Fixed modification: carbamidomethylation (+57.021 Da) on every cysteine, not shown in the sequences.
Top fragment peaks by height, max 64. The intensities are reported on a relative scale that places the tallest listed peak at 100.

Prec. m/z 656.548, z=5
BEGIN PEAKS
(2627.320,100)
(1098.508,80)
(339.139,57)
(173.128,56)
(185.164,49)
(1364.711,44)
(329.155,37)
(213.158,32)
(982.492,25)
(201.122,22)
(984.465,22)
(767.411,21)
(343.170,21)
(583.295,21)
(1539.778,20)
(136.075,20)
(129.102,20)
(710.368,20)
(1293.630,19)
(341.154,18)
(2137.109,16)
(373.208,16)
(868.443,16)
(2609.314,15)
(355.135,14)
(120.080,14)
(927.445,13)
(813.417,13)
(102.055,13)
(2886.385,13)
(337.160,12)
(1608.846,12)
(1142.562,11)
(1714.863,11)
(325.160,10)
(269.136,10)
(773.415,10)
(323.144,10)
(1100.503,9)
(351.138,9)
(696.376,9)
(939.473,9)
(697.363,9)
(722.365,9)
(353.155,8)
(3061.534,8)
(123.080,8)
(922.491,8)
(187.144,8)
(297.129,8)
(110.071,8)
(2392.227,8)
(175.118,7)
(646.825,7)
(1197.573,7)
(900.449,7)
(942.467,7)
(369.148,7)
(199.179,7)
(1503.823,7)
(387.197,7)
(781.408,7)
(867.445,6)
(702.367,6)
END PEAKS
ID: SIAFHSAVSLEPIKSFEAPATINSASLHPEK
Estimated confidence: 0.90
Theoretical neutral mass: 3277.6983 Da
Share of listed intensity explained: 30%
Cleavages seen: 11 of 30
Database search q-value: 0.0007
Protein: Serine-threonine kinase receptor-associated protein (Strap, Q9Z1Z2)
Protein positions: 205-235
Neutral mass: 3277.704 Da
Peak labels: 102.055 (E immonium), 110.071 (H immonium), 120.080 (F immonium), 129.102 (y1-18), 173.128 (a2), 201.122 (b2), 373.208 (y3), 710.368 (y6), 781.408 (y7), 813.417 (b8), 868.443 (y8), 900.449 (b9), 922.491 (b17^2), 982.492 (y9), 1142.562 (b11), 1364.711 (y13), 1539.778 (y29^2), 2137.109 (y20), 3061.534 (y29-17)

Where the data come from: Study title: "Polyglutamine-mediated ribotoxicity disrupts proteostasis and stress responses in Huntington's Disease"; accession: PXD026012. Organisms in this study: Homo sapiens and Mus musculus. Polysome or detergent-resistant aggregate proteins precipitated with methanol-chloroform, reduced, alkylated and trypsin digested in urea. Peptides were separated by nanoLC on a C18 EASY-Spray column and analysed by data-dependent MS/MS on a Q Exactive Plus or Orbitrap Elite. Experimental condition: method: HCD, Orbitrap MS/MS peak list (MaxQuant). The peptides come from proteins digested with trypsin. Fragment peaks have been charge-reduced to 1+ wherever their charge could be determined.